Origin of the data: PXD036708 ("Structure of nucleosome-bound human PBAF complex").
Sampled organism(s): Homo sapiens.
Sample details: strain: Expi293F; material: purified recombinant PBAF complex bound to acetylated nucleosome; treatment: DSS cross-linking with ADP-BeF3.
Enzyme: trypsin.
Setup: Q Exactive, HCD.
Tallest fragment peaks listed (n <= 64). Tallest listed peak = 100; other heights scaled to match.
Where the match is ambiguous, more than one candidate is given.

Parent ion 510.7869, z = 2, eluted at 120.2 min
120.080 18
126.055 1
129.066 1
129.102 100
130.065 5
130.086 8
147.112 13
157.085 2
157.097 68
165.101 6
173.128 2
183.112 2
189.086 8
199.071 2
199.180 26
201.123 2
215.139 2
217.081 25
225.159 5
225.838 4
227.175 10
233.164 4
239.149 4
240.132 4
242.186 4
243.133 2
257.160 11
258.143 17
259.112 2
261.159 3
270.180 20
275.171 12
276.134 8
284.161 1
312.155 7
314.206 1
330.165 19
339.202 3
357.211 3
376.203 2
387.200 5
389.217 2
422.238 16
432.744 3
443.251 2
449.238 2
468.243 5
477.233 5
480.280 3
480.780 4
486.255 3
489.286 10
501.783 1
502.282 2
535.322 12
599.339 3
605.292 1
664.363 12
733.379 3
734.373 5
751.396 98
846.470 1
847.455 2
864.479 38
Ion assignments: 120.08 imm(F); 129.10 a1; 130.09 y1-NH3; 147.11 y1; 157.10 b1; 173.13 int. IS-CO; 183.11 int. IS-H2O; 189.09 int. SE-CO; 199.07 int. SE-H2O; 201.12 int. IS; 215.14 int. EL-CO; 217.08 int. SE; 233.16 int. LF-CO; 242.19 a2; 243.13 int. EL; 257.16 y2-H2O; 258.14 y2-NH3; 261.16 int. LF; 270.18 b2; 275.17 y2; 276.13 int. FQ; 312.16 int. ISE-H2O; 330.17 int. ISE; 339.20 b3-H2O; 357.21 b3; 376.20 y6 2+; 389.22 int. LFQ; 422.24 y3; 432.74 y7 2+; 443.25 int. ISEL; 468.24 b4-H2O; 477.23 int. SELF; 486.26 b4; 501.78 precursor-H2O 2+; 535.32 y4; 599.34 b5; 664.36 y5; 733.38 y6-H2O; 734.37 y6-NH3; 751.40 y6; 846.47 y7-H2O; 847.46 y7-NH3; 864.48 y7
First choice: [Carbamyl]-LISELFQK, probability 85%
Modified residues: carbamylation on the N-terminus
Chemical formula: C47H77N11O14
Monoisotopic mass: 1019.5651 Da
Matched intensity: 85%
Source protein: Protein polybromo-1 (PBRM1, Q86U86)
Precursor neutral mass: 1019.559 Da
Order not fixed by the main ion series: none